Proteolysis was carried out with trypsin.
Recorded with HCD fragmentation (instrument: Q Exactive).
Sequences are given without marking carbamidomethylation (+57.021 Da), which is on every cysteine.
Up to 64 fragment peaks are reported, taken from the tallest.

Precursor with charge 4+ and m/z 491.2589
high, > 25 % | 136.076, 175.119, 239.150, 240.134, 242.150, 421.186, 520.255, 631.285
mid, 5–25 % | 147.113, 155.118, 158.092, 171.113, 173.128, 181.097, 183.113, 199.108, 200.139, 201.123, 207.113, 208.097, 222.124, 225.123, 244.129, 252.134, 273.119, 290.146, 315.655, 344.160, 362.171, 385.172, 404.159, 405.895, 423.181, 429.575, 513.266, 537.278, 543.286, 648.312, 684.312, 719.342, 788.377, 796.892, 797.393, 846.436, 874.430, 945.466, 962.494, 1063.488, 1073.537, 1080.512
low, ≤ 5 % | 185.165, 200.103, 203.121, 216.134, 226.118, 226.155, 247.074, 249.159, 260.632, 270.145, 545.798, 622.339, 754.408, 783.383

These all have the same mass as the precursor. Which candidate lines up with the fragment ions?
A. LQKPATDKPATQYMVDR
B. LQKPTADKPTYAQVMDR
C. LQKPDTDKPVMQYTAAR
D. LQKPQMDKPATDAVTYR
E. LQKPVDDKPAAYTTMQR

LQKPTADKPTYAQVMDR (B).

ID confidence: high, 99%
Marked peaks: 175.119 [y1+], 290.146 [y2+], 421.186 [y3+], 520.255 [y4+], 260.632 [y4++], 648.312 [y5+], 1080.512 [y9+], 796.892 [y14++], 242.150 [b2+], 754.408 [b7+], 622.339 [b11++], 158.092 [y1-NH3+], 273.119 [y2-NH3+], 404.159 [y3-NH3+], 631.285 [y5-NH3+], 315.655 [y5-H2O++], 1063.488 [y9-NH3+], 788.377 [y14-NH3++], 225.123 [b2-NH3+], 171.113 [internal-PT-CO], 181.097 [internal-PT-H2O], 199.108 [internal-PT], 200.103 [internal-AQ], 216.134 [internal-DK-CO], 226.155 [internal-KP], 244.129 [internal-DK], 247.074 [internal-MD], 252.134 [internal-PTA-H2O], 270.145 [internal-PTA], 344.160 [internal-PTY-H2O], 362.171 [internal-PTY], 385.172 [internal-PTAD], 513.266 [internal-PTADK], 136.076 [Imm-Y], 797.393 [y14++ M+1]